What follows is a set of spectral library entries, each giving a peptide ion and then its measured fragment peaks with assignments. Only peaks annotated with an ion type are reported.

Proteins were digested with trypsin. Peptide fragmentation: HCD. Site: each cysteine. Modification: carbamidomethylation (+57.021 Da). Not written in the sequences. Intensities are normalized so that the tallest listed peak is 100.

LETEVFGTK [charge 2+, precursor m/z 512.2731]
#1 147.113  36 [y1]
#2 215.139  100 [a2]
#3 243.134  39 [b2]
#4 248.161  11 [y2]
#5 305.181  48 [y3]
#6 434.243  11 [y4-18]
#7 452.250  46 [y4]
#8 551.319  35 [y5]
#9 572.295  15 [b5]
#10 680.371  10 [y6]
#11 781.405  99 [y7]
#12 892.443  14 [y8-18]
#13 910.449  44 [y8]
Assignment confidence: 0.99

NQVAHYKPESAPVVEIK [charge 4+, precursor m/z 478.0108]
#1 147.113  52 [y1]
#2 169.133  28 [int. PV-28]
#3 197.128  27 [int. PV]
#4 199.107  15 [int. PE-28]
#5 199.143  10 [int. VV]
#6 209.103  10 [int. AH]
#7 215.139  5 [int. EI-28]
#8 226.082  22 [b2-17]
#9 227.102  37 [int. PE]
#10 229.118  31 [int. VE]
#11 242.185  6 [y2-18]
#12 243.108  33 [b2]
#13 243.133  8 [int. EI]
#14 260.197  77 [y2]
#15 296.197  11 [int. PVV]
#16 308.171  6 [int. VAH]
#17 310.177  17 [int. VVE-18]
#18 314.134  15 [int. PES]
#19 328.187  14 [int. VVE]
#20 342.718  51 [y6^2]
#21 371.228  44 [y3-18]
#22 385.172  11 [int. PESA]
#23 389.237  29 [y3]
#24 425.241  34 [int. PVVE]
#25 488.307  100 [y4]
#26 538.326  6 [int. PVVEI]
#27 587.375  43 [y5]
#28 604.296  6 [b11-18^2]
#29 613.303  15 [b11^2]
#30 684.427  60 [y6]
#31 713.341  6 [b6]
Assignment confidence: 0.99

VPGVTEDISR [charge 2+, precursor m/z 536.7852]
#1 155.081  39 [int. PG]
#2 158.092  1 [y1-17]
#3 169.133  14 [a2]
#4 175.118  7 [y1]
#5 197.128  7 [b2]
#6 226.155  8 [a3]
#7 245.124  2 [y2-17]
#8 254.150  31 [b3]
#9 258.144  2 [int. GVT]
#10 262.150  3 [y2]
#11 325.222  10 [a4]
#12 346.125  2 [int. TED]
#13 353.218  3 [b4]
#14 375.235  23 [y3]
#15 459.208  2 [int. TEDI]
#16 478.247  6 [y9-18^2]
#17 487.251  91 [y9^2]
#18 490.262  14 [y4]
#19 599.270  5 [int. PGVTED]
#20 619.303  20 [y5]
#21 720.350  74 [y6]
#22 819.420  26 [y7]
#23 876.440  100 [y8]
#24 973.493  22 [y9]
Assignment confidence: 0.99

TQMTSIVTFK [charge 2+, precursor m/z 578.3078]
#1 147.113  26 [y1]
#2 173.128  9 [int. SI-28]
#3 201.123  16 [int. SI]
#4 202.118  6 [a2]
#5 212.103  12 [b2-18]
#6 213.087  4 [b2-17]
#7 213.160  4 [int. IV]
#8 221.129  3 [int. TF-28]
#9 230.113  100 [b2]
#10 233.094  3 [int. MT]
#11 249.123  4 [int. TF]
#12 284.161  11 [int. TSI-18]
#13 294.180  21 [y2]
#14 300.193  3 [int. SIV]
#15 302.171  5 [int. TSI]
#16 343.142  4 [b3-18]
#17 361.153  5 [b3]
#18 395.229  58 [y3]
#19 401.238  9 [int. TSIV]
#20 433.214  10 [int. MTSI]
#21 476.289  3 [y4-18]
#22 494.297  30 [y4]
#23 518.778  4 [y9-18^2]
#24 519.279  5 [y9-18^2 M+1]
#25 607.382  5 [y5]
#26 694.413  22 [y6]
#27 795.458  51 [y7]
#28 926.502  91 [y8]
Assignment confidence: 0.99

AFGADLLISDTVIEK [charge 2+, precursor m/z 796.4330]
#1 147.113  13 [y1]
#2 191.118  70 [a2]
#3 201.124  16 [int. IS]
#4 205.098  9 [int. FG]
#5 219.113  42 [b2]
#6 227.175  11 [int. LL]
#7 229.119  10 [int. DL]
#8 244.093  17 [int. GAD]
#9 258.145  17 [y2-18]
#10 276.133  68 [b3]
#11 276.156  10 [y2]
#12 300.156  10 [int. ADL]
#13 319.179  14 [a4]
#14 342.201  13 [int. DLL]
#15 347.173  9 [b4]
#16 357.178  16 [int. GADL]
#17 389.241  35 [y3]
#18 391.162  27 [int. FGAD]
#19 403.181  17 [int. SDTV]
#20 413.240  7 [int. ADLL]
#21 444.188  17 [b5-18]
#22 462.198  17 [b5]
#23 488.309  11 [y4]
#24 547.288  15 [a6]
#25 575.282  19 [b6]
#26 589.356  24 [y5]
#27 688.369  11 [b7]
#28 704.381  14 [y6]
#29 791.414  83 [y7]
#30 886.481  8 [y8-18]
#31 904.497  100 [y8]
#32 1017.583  66 [y9]
#33 1130.672  23 [y10]
#34 1245.684  30 [y11]
#35 1373.747  17 [y13]
#36 1374.760  23 [y13 M+1]
Assignment confidence: 0.99